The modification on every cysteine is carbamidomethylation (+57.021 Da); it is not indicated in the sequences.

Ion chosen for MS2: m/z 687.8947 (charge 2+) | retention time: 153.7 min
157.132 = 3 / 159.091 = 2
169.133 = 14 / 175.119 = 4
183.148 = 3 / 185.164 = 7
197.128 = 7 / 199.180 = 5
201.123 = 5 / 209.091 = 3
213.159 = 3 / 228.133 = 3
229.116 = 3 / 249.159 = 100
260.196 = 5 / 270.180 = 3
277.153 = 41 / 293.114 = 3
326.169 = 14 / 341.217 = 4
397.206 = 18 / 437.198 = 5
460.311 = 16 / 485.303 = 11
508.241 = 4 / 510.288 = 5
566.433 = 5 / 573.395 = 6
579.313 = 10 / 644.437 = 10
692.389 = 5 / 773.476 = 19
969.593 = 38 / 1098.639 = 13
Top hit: LYEPVEAISIIK (confident, 99%)
PTMs: none
Monoisotopic mass: 1373.7806 Da
Precursor error: -4.2 ppm
Share of listed intensity explained: 83%
Bonds covered: 7 of 11
Observed mass: 1373.775 Da
Peaks accounted for: {"169.133": "int. PV-CO", "197.128": "int. PV", "201.123": "int. IS", "229.116": "int. VE", "249.159": "a2", "260.196": "y2", "277.153": "b2", "293.114": "int. YE", "326.169": "int. EPV", "397.206": "int. PVEA", "460.311": "y4", "485.303": "y9²⁺", "510.288": "int. PVEAI", "573.395": "y5", "644.437": "y6", "773.476": "y7", "969.593": "y9", "1098.639": "y10"}

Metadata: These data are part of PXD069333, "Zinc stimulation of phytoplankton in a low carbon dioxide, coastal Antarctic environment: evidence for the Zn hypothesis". The protein sample was treated with trypsin for digestion. The experiment used Orbitrap Fusion as its mass spectrometer.